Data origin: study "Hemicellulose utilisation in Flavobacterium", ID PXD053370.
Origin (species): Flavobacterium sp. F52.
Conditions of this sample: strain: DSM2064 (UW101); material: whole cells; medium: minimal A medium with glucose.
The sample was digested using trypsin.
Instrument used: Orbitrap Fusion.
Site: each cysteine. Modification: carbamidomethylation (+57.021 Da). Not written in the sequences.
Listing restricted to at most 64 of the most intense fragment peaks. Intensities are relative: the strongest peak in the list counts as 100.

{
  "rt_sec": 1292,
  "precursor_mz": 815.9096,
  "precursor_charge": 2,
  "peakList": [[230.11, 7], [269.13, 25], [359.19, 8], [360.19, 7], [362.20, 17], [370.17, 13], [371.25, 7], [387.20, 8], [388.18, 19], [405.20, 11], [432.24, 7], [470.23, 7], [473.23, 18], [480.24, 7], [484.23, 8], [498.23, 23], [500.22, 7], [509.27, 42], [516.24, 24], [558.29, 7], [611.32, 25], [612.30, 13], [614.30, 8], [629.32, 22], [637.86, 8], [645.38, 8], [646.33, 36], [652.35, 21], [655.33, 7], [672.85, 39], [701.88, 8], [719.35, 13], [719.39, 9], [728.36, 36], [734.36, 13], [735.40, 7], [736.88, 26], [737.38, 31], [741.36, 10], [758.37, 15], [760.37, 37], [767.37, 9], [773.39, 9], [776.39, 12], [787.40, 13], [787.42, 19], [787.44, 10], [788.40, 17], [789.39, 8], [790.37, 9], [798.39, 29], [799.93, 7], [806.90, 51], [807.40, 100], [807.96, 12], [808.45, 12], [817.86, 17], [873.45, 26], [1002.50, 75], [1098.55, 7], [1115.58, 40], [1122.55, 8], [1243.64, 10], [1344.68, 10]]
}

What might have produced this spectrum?
  GTQTQIELNHFSQK	99%

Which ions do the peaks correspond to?
  230.11 int. TQ
  269.13 b3-H2O+
  360.19 a4+
  362.20 y3+
  370.17 b4-H2O+
  388.18 b4+
  498.23 b5-H2O+
  509.27 y4+
  516.24 b5+
  558.29 y9++
  611.32 b6-H2O+
  612.30 b6-NH3+
  629.32 b6+
  646.33 y5+
  672.85 y11++
  728.36 y12-NH3++
  734.36 b13-NH3++
  736.88 y12++
  758.37 b7+
  760.37 y6+
  787.40 y13++
  806.90 prec-H2O++
  807.40 prec-NH3++
  873.45 y7+
  1002.50 y8+
  1098.55 y9-NH3+
  1115.58 y9+
  1122.55 b10+
  1243.64 y10+
  1344.68 y11+